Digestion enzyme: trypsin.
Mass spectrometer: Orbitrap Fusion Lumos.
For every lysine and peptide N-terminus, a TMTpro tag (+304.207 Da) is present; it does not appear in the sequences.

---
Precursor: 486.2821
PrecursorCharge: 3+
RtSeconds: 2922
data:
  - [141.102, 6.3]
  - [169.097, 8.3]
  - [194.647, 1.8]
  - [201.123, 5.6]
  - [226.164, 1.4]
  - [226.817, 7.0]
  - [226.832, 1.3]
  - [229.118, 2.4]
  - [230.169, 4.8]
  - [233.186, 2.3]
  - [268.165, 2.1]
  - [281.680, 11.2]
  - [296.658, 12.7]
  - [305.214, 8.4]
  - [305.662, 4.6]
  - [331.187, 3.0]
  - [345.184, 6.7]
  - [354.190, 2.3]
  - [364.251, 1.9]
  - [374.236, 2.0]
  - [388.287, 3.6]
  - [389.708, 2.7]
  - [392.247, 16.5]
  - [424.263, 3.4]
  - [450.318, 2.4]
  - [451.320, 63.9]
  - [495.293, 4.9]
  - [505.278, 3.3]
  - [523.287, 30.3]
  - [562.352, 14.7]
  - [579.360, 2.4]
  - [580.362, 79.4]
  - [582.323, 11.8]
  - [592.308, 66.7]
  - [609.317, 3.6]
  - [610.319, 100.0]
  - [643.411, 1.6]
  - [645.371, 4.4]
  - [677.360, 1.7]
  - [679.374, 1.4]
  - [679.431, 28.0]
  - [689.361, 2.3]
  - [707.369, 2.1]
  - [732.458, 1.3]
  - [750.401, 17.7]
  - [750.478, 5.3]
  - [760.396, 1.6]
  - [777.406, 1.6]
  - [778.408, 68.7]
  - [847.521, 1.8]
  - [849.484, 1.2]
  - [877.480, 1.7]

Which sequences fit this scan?
1. SMSPAVEK (99%)

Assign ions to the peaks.
451.32: y_1
226.16: y_1++
580.36: y_2
679.43: y_3
847.52: y_5
424.26: y_5++
392.25: b_1
523.29: b_2
610.32: b_3
707.37: b_4
778.41: b_5
877.48: b_6
562.35: y_2-H2O
281.68: y_2-H2O++
732.46: y_4-H2O
505.28: b_2-H2O
592.31: b_3-H2O
689.36: b_4-H2O
760.40: b_5-H2O
364.25: a_1
495.29: a_2
582.32: a_3
679.37: a_4
849.48: a_6
141.10: internal-PA-CO
169.10: internal-PA
201.12: internal-VE-CO
229.12: internal-VE
268.17: internal-PAV
305.21: tag ion

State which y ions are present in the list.
y1, y2, y3 and y5.

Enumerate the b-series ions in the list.
b1, b2, b3, b4, b5 and b6.